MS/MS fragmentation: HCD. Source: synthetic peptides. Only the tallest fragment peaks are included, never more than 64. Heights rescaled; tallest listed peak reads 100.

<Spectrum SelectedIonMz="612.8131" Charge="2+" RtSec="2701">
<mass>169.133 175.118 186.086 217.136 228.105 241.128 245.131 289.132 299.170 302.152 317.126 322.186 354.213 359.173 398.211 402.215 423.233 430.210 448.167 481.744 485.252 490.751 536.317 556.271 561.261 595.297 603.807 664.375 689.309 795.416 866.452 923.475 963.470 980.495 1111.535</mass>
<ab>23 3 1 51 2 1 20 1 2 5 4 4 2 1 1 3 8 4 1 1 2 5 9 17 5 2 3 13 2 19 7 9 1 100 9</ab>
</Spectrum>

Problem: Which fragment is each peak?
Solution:
175.118  y1
186.086  int. GGA
217.136  a2
245.131  b2
302.152  b3
317.126  int. MGGA
322.186  y2
359.173  b4
398.211  y6^2
402.215  a5
423.233  y3
430.210  b5
481.744  y9-H2O^2
490.751  y9^2
536.317  y4
556.271  y10^2
603.807  p-H2O^2
664.375  y5
689.309  b7
795.416  y6
866.452  y7
923.475  y8
963.470  y9-NH3
980.495  y9
1111.535  y10

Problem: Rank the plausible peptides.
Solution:
#1 LMGGAMQLTFR | secure, 99%

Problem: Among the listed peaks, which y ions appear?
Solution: y1, y2, y3, y4, y5, y6, y7, y8, y9 and y10.

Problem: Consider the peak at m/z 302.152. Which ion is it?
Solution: What appears at m/z 302.152 is b3, namely the first 3 residues (LMG), charge 1+.